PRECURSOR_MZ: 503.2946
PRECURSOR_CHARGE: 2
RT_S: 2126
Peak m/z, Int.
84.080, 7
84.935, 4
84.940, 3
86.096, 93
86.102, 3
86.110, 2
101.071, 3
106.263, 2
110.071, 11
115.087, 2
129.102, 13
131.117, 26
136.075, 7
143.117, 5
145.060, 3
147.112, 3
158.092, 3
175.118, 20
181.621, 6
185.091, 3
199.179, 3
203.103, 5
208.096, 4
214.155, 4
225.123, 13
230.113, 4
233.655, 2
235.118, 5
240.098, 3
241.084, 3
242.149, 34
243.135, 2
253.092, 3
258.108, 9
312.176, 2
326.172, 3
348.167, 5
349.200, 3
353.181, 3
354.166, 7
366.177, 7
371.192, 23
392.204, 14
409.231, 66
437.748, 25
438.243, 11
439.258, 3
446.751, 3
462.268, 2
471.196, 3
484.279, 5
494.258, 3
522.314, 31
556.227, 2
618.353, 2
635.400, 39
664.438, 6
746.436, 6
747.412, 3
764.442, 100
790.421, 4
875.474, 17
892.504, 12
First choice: IQEILPHR - 99%
PTMs: none | Molecular formula: C45H76N14O12 | Mass error: -2.1 ppm | Bonds covered: 7 of 7 | Protein match: 3-hydroxyacyl-[acyl-carrier-protein] dehydratase (At5g10160, Q9LX13) | Protein positions: 80-87 | Species: Arabidopsis thaliana | Residues the ladder does not order: none
Explained peaks: y1 (175.12) | y2 (312.18) | y3 (409.23) | y4 (522.31) | y5 (635.40) | y6 (764.44) | y7 (892.50) | y7++ (446.75) | b2 (242.15) | b3 (371.19) | b4 (484.28) | y1-NH3 (158.09) | y3-NH3 (392.20) | y6-H2O (746.44) | y6-NH3 (747.41) | y7-NH3 (875.47) | y7-H2O++ (437.75) | y7-NH3++ (438.24) | b2-NH3 (225.12) | b3-H2O (353.18) | b3-NH3 (354.17) | a2 (214.16) | internal-QE-CO (230.11) | internal-PH (235.12) | internal-QE-H2O (240.10) | internal-EI (243.14) | internal-QE (258.11) | Imm-L/I (86.10) | Imm-Q (101.07) | Imm-H (110.07)

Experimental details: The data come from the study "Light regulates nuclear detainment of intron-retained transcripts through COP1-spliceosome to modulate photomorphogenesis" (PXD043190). The sample was prepared from Arabidopsis thaliana. Recorded for this sample: genotype: DCS1 overexpression (YFP tag); treatment: immunoprecipitation bait DCS1 (YFP tag). Proteins were digested with trypsin. MS2 spectra: HCD, acquired on Orbitrap Fusion.